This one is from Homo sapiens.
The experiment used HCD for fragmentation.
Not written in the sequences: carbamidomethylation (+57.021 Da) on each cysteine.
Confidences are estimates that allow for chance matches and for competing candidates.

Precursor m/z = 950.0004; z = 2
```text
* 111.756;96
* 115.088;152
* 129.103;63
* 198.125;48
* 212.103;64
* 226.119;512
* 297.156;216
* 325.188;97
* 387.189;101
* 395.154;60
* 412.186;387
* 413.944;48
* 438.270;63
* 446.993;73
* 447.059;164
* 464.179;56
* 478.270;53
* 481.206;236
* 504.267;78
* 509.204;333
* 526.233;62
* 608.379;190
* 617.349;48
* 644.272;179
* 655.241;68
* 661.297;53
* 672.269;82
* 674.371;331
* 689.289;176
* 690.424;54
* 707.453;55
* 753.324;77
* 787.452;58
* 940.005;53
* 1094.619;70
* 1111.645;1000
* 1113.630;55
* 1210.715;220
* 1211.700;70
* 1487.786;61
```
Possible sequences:
1. PQADNYVPNLLGLVEEK | 99%
Chemical formula: C85H135N21O28 | Precursor error: +4.1 ppm | Matched intensity: 76% | Bond coverage: 10 of 16 | Stretches of unproven order: P1-Q2, P8-L10, V14-K17
Explained peaks: 129.103 is y(1)-H2O+ | 198.125 is a(2)+ | 212.103 is int. PN | 226.119 is b(2)+ | 297.156 is b(3)+ | 325.188 is int. PNL | 387.189 is y(3)-H2O+ | 395.154 is b(4)-NH3+ | 412.186 is b(4)+ | 438.270 is int. PNLL | 464.179 is int. ADNY | 504.267 is y(4)+ | 509.204 is b(5)-NH3+ | 526.233 is b(5)+ | 608.379 is int. PNLLGL | 617.349 is y(5)+ | 661.297 is a(6)+ | 672.269 is b(6)-NH3+ | 674.371 is y(6)+ | 689.289 is b(6)+ | 787.452 is y(7)+ | 1094.619 is y(10)-NH3+ | 1111.645 is y(10)+ | 1210.715 is y(11)+ | 1487.786 is y(13)+